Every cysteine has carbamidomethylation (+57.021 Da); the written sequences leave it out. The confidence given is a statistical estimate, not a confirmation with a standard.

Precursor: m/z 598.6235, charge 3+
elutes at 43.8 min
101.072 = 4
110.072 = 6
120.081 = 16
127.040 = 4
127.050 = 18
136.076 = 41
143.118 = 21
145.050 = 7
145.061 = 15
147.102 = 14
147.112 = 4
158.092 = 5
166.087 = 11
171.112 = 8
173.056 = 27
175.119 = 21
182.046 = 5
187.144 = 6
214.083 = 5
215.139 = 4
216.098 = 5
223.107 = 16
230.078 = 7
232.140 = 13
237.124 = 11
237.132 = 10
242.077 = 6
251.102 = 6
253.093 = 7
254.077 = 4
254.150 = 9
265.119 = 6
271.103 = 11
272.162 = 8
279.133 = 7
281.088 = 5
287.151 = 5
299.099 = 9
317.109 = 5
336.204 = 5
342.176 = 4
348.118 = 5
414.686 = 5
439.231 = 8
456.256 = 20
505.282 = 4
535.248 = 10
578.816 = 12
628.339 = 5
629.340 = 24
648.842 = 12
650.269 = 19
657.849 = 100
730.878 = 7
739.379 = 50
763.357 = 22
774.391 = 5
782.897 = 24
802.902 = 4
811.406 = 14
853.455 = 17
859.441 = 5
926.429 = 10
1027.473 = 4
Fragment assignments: 101.072 [immonium Q]; 120.081 [immonium F]; 136.076 [immonium Y]; 145.061 [a2]; 158.092 [y1-NH3]; 173.056 [b2]; 175.119 [y1]; 223.107 [internal SY-CO]; 230.078 [b3]; 251.102 [internal SY]; 299.099 [b4-H2O]; 317.109 [b4]; 342.176 [y3-NH3]; 439.231 [y4-NH3]; 456.256 [y4]; 505.282 [y9^2+]; 578.816 [y10^2+]; 628.339 [y6]; 629.340 [y11^2+]; 648.842 [y12-H2O^2+]; 657.849 [y12^2+]; 739.379 [y13^2+]; 774.391 [y14-NH3^2+]; 782.897 [y14^2+]; 802.902 [y15-NH3^2+]; 811.406 [y15^2+]; 853.455 [y8]
Proposed peptides:
* GN[Deamidated]GSYGTFRPQTAPPSR (0.95)
PTMs: deamidation on N2
Precursor mass error: -0.3 ppm
Matched intensity: 60%
Protein: Radial spoke protein 17 (RSP17, Q27YT8)
Position in protein: 11-27
Species: Chlamydomonas reinhardtii
Observed mass: 1792.849 Da

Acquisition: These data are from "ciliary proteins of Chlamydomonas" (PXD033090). The sample was obtained from Chlamydomonas reinhardtii. The study asks how different transition zone proteins control the protein composition of cilia in Chlamydomonas reinhardtii. Cilia were isolated from wild type and three transition zone mutants (tctn1, cep290, nphp4) and profiled by label-free proteomics. Sample details: strain: 21gr (CC-1690, mt+); genotype: wild type; material: cilia. Proteins were cut into peptides with trypsin. Instrument: Q Exactive HF; fragmentation: HCD.